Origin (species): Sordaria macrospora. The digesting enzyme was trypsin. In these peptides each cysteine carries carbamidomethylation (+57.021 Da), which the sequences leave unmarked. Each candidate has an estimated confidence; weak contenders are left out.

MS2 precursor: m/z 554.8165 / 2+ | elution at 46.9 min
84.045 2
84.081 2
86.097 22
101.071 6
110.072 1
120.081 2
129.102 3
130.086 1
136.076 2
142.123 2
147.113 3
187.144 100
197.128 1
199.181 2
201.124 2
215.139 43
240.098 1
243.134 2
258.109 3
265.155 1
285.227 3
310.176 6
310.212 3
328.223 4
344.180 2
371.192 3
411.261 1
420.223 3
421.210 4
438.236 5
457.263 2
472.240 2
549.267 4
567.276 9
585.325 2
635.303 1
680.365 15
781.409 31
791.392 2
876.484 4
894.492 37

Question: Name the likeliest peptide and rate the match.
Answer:
1. TLLTLEQYK - 99%

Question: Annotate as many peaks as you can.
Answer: 84.045 (imm(E-18)); 84.081 (imm(K-17)); 86.097 (imm(L/I)); 101.071 (imm(Q)); 129.102 (y1-18); 130.086 (y1-17); 136.076 (imm(Y)); 147.113 (y1); 187.144 (a2); 197.128 (b2-18); 215.139 (b2); 240.098 (internal EQ-18); 243.134 (internal LE); 258.109 (internal EQ); 310.176 (y2); 310.212 (b3-18); 328.223 (b3); 344.180 (internal TLE); 371.192 (internal LEQ); 411.261 (b4-18); 420.223 (y3-18); 421.210 (y3-17); 438.236 (y3); 457.263 (internal LTLE); 472.240 (internal TLEQ); 549.267 (y4-18); 567.276 (y4); 680.365 (y5); 781.409 (y6); 876.484 (y7-18); 894.492 (y7)

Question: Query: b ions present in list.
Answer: b2 and b3.